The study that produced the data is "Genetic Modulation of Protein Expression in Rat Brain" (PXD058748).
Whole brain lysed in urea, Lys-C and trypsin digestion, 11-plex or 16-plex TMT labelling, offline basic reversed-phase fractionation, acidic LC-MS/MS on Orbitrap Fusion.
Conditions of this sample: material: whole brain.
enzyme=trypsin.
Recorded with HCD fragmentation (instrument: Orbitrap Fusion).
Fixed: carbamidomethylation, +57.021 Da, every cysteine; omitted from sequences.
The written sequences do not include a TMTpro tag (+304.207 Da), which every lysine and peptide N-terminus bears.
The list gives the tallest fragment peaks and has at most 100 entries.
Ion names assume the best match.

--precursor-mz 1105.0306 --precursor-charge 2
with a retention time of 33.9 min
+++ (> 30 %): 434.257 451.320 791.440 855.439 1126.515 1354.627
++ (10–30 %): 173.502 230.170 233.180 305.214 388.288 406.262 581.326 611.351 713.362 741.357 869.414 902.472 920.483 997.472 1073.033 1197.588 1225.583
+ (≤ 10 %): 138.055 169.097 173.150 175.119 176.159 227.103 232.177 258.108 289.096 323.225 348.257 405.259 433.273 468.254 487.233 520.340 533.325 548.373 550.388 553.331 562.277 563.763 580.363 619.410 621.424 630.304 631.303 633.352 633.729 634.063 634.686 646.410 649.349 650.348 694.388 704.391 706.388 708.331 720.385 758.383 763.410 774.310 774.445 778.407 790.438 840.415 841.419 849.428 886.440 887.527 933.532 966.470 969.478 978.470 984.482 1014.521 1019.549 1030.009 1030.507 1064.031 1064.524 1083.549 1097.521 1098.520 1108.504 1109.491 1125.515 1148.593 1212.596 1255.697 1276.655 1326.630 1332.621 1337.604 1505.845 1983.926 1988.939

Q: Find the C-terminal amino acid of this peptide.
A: K, that is, lysine.

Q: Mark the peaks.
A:
m/z 451.320: y1 +K
m/z 611.351: y2 +C
m/z 758.383: y3 +M[Oxidation]
m/z 855.439: y4 +P
m/z 984.482: y5 +E
m/z 1083.549: y6 +V
m/z 1212.596: y7 +E
m/z 434.257: b1 +E
m/z 581.326: b2 +F
m/z 741.357: b3 +C
m/z 869.414: b4 +Q
m/z 997.472: b5 +Q
m/z 1126.515: b6 +E
m/z 1225.583: b7 +V
m/z 1354.627: b8 +E
m/z 694.388: y3-CH4SO
m/z 791.440: y4-CH4SO
m/z 920.483: y5-CH4SO
m/z 966.470: y5-H2O
m/z 1019.549: y6-CH4SO
m/z 1148.593: y7-CH4SO
m/z 1276.655: y8-CH4SO
m/z 1108.504: b6-H2O
m/z 1109.491: b6-NH3
m/z 1337.604: b8-NH3
m/z 406.262: a1
m/z 553.331: a2
m/z 713.362: a3
m/z 841.419: a4
m/z 969.478: a5
m/z 1098.520: a6
m/z 1197.588: a7
m/z 1326.630: a8
m/z 1073.033: prec-CH4SO++
m/z 227.103: internal EP
m/z 258.108: internal QE
m/z 289.096: internal CQ
m/z 305.214: tag ion

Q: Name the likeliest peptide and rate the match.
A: EFCQQEVEPM[Oxidation]CK 99%

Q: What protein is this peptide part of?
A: Ubiquitin thioesterase OTUB1 (Otub1, B2RYG6), residues 202 to 213; the same sequence is also encoded elsewhere (other genes: 1).